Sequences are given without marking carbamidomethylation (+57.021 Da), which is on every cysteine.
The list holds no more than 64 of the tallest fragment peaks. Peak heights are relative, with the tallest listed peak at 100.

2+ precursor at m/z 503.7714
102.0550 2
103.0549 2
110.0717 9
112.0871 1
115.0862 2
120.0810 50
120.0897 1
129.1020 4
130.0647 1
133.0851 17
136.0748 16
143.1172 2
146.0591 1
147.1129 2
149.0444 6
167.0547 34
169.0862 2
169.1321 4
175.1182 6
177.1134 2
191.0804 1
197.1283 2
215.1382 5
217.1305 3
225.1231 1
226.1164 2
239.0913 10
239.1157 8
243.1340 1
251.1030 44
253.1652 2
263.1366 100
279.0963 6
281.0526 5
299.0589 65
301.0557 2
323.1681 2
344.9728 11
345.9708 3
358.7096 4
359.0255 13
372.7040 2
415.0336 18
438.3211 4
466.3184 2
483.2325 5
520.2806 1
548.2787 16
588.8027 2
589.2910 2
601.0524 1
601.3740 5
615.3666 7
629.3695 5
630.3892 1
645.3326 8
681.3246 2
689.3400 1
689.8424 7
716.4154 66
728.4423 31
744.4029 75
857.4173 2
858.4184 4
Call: DYLRPVPF (very likely)
Mods: none
Chemical formula: C49H71N11O12
Calculated monoisotopic mass: 1005.5284 Da
Share of listed intensity explained: 50%
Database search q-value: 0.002
Observed mass: 1005.528 Da
Termini: one end was not made by the enzyme
Order taken from the database: D1-Y2, P7-F8
Annotated peaks: y2 at 263.1366, b6 at 744.4029, immonium F at 120.0810, a2 at 251.1030, y6 at 728.4423, b4 at 548.2787, immonium Y at 136.0748, b5 at 645.3326, y5 at 615.3666, b2 at 279.0963, internal-PV-CO at 169.1321, internal-PV at 197.1283, b6^2+ at 372.7040, b5^2+ at 323.1681, immonium R-NH3 at 112.0871

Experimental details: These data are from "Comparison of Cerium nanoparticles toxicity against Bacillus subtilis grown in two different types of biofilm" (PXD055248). The specimen is from Bacillus subtilis. Recorded for this sample: strain: NCIB3610. Proteolysis: trypsin. Measurements were performed with Q Exactive as the instrument.